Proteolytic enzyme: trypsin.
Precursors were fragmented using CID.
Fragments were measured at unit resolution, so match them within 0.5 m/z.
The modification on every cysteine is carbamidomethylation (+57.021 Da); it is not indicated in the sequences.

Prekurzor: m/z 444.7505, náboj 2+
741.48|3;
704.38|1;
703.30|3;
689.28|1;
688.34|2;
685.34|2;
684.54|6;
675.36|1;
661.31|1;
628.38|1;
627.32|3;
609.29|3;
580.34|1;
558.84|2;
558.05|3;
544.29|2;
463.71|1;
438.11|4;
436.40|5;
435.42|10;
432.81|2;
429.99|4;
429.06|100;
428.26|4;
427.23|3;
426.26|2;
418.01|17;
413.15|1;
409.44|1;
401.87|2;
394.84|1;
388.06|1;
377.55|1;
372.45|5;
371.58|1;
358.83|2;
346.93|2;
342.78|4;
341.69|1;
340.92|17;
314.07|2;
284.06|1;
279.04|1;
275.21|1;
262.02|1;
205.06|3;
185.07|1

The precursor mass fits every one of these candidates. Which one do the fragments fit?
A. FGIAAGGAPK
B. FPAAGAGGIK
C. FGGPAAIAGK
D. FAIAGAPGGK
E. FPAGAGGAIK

The peptide is FGGPAAIAGK (C). Matched b and y fragment ions: 7 for A, 2 for B, 12 for C, 6 for D and 4 for E.

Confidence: 99%
Ions assigned:
205.06 → b2
340.92 → b4-H2O
342.78 → y8++
435.42 → p-H2O++
609.29 → y7-H2O
627.32 → y7
628.38 → y7 M+1
684.54 → y8
741.48 → y9